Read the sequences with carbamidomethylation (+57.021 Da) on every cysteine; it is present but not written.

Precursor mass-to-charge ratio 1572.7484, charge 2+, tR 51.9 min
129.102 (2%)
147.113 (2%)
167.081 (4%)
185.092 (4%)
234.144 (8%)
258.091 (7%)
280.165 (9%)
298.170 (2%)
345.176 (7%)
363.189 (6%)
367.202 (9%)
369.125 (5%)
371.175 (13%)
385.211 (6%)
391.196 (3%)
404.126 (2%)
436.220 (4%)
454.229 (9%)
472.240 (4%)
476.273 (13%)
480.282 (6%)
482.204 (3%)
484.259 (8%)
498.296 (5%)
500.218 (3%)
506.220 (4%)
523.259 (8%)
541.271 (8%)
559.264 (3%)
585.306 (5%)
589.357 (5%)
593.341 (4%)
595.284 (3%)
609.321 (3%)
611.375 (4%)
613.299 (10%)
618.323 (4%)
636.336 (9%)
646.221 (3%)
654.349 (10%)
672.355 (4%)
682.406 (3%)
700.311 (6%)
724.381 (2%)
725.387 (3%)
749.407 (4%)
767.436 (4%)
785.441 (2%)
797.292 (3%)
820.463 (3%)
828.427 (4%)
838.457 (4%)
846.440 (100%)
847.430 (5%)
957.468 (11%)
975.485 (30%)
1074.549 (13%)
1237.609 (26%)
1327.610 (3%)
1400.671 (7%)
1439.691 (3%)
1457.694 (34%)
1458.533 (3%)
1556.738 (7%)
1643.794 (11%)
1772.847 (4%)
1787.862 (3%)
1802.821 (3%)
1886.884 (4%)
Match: SSPSLSILAGGQCNESVGYYVEPCIIESK - 99%
Mods: only the fixed ones | Explained intensity: 76% | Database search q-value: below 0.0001 | Taxon: Mus musculus | Neutral mass: 3143.482 Da
Assignments:
* 129.102 = y1-H2O
* 147.113 = y1
* 167.081 = SP-H2O internal
* 185.092 = SP internal
* 234.144 = y2
* 258.091 = PC internal
* 345.176 = y3-H2O
* 363.189 = y3
* 371.175 = PCI internal
* 385.211 = SPSL internal
* 404.126 = CNE internal
* 454.229 = b5-H2O
* 472.240 = b5
* 476.273 = y4
* 484.259 = PCII internal
* 500.218 = EPCI internal
* 541.271 = b6-H2O
* 559.264 = b6
* 589.357 = y5
* 611.375 = PSLSIL internal
* 613.299 = PCIIE internal
* 654.349 = b7-H2O
* 672.355 = b7
* 767.436 = b8-H2O
* 785.441 = b8
* 828.427 = y7-H2O
* 838.457 = b9-H2O
* 846.440 = y7
* 957.468 = y8-H2O
* 975.485 = y8
* 1074.549 = y9
* 1237.609 = y10
* 1400.671 = y11
* 1439.691 = y12-H2O
* 1457.694 = y12
* 1556.738 = y13
* 1643.794 = y14
* 1772.847 = y15
* 1886.884 = y16

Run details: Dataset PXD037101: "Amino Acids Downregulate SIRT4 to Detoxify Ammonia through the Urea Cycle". Organism(s): Mus musculus. Conditions of this sample: material: liver; extract: carbamyl-lysine peptide immunoenrichment. Digestion protease: trypsin. Peptides were fragmented with HCD and the spectra were recorded on Orbitrap Fusion Lumos.